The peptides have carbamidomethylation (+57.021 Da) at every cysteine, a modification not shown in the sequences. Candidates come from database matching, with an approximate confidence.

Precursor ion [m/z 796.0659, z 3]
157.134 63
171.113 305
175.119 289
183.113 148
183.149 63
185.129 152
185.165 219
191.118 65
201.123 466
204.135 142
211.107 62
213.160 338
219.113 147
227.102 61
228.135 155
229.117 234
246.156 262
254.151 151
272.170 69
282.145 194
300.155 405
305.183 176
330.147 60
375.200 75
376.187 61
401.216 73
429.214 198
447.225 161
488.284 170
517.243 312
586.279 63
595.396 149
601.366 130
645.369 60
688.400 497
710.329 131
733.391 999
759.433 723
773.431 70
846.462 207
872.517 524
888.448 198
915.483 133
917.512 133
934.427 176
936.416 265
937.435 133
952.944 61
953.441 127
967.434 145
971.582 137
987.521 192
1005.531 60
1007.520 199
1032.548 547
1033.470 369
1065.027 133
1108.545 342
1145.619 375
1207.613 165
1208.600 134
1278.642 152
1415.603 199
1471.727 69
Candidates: {"GLSDGQDLDRDDGAVLASLLEAR": 0.99}
Mods: none; Elemental formula: C98H164N30O39; Error: -0.6 ppm; Matched intensity: 31%; Cleavages seen: 12 of 22; Observed mass: 2385.176 Da
Interpreted peaks: 759.433 y_7 | 872.517 y_8 | 688.400 y_6 | 1108.545 y_21²⁺ | 171.113 b_2 | 175.119 y_1 | 246.156 y_2 | 1007.520 y_19²⁺ | 1415.603 b_14 | 488.284 y_4 | 228.135 GAV internal | 971.582 y_9 | 1065.027 y_20²⁺ | 601.366 y_5 | 375.200 y_3

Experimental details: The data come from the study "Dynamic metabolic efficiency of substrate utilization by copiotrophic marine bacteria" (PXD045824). Species in the dataset: Alteromonas macleodii and Ruegeria pomeroyi DSS-3. Experimental condition: strain: DSS-3; material: cells; medium: acetate. Proteins were proteolysed with trypsin. Data acquired on Orbitrap Fusion.